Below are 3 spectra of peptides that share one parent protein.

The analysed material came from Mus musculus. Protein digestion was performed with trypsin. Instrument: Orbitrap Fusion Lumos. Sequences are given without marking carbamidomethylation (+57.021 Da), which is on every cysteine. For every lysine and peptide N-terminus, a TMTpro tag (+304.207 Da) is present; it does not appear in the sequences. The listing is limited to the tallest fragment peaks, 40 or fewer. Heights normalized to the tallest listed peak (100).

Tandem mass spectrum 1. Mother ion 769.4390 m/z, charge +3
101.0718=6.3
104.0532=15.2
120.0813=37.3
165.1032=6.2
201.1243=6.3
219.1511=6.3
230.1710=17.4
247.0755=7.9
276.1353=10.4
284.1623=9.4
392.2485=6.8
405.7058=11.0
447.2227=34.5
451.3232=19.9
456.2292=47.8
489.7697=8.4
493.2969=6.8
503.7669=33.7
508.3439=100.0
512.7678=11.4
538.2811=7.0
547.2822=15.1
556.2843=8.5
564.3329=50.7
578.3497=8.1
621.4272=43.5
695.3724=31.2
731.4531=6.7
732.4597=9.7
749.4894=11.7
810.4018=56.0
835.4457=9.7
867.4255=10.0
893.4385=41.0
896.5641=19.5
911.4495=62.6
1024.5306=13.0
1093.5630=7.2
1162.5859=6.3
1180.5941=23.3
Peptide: STAMDTLSSLVFQLGK, 99%
Explained peaks: 101.0718 (immonium Q) | 104.0532 (immonium M) | 120.0813 (immonium F) | 201.1243 (LS internal) | 247.0755 (MD internal) | 276.1353 (FQ internal) | 392.2485 (b1+) | 451.3232 (y1+) | 493.2969 (b2+) | 508.3439 (y2+) | 564.3329 (b3+) | 621.4272 (y3+) | 695.3724 (b4+) | 732.4597 (y4-NH3+) | 749.4894 (y4+) | 810.4018 (b5+) | 893.4385 (b6-H2O+) | 896.5641 (y5+) | 911.4495 (b6+) | 1024.5306 (b7+) | 1093.5630 (b8-H2O+) | 1180.5941 (b9-H2O+)

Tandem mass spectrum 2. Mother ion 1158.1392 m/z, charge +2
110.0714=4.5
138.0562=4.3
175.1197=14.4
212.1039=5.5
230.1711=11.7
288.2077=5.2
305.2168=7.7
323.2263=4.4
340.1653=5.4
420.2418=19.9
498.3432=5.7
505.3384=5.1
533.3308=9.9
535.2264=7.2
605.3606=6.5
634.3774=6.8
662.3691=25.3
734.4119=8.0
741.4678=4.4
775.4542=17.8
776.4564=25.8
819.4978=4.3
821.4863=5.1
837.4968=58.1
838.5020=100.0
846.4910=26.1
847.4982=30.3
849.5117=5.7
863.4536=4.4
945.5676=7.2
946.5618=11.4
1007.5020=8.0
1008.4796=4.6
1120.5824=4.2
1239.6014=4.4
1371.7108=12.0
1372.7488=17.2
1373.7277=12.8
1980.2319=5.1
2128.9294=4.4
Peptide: DLELAVPGTYDPNQPIIR, 99%
Explained peaks: 175.1197 (y1+) | 288.2077 (y2+) | 305.2168 (intact tag) | 340.1653 (PNQ internal) | 420.2418 (b1+) | 498.3432 (y4+) | 505.3384 (a2+) | 533.3308 (b2+) | 634.3774 (a3+) | 662.3691 (b3+) | 775.4542 (b4+) | 837.4968 (y7+) | 846.4910 (b5+) | 945.5676 (b6+)

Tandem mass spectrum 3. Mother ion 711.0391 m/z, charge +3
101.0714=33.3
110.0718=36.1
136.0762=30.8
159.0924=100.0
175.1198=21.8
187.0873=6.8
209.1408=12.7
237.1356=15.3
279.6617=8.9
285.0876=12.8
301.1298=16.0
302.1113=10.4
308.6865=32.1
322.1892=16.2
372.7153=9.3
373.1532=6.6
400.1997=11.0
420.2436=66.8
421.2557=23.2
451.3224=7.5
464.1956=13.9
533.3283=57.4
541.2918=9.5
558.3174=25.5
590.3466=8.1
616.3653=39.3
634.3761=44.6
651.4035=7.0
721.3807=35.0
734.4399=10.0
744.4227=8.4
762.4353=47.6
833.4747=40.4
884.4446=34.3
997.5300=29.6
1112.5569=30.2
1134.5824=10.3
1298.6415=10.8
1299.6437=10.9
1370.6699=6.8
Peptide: DLTQAWDLYYHVFR, 99%
Explained peaks: 101.0714 (immonium Q) | 110.0718 (immonium H) | 136.0762 (immonium Y) | 159.0924 (immonium W) | 175.1198 (y1+) | 209.1408 (HV-CO internal) | 237.1356 (HV internal) | 279.6617 (y4++) | 301.1298 (YH internal) | 322.1892 (y2+) | 373.1532 (AWD internal) | 400.1997 (YHV internal) | 420.2436 (b1+) | 421.2557 (y3+) | 464.1956 (YYH internal) | 533.3283 (b2+) | 541.2918 (y4-NH3+) | 558.3174 (y4+) | 616.3653 (b3-H2O+) | 634.3761 (b3+) | 721.3807 (y5+) | 734.4399 (a4+) | 744.4227 (b4-H2O+) | 762.4353 (b4+) | 833.4747 (b5+) | 884.4446 (y6+) | 997.5300 (y7+) | 1112.5569 (y8+) | 1134.5824 (b7+) | 1298.6415 (y9+) | 1299.6437 (y9+ 13C)

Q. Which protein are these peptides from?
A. Serine/threonine-protein kinase mTOR (Mtor, Q9JLN9).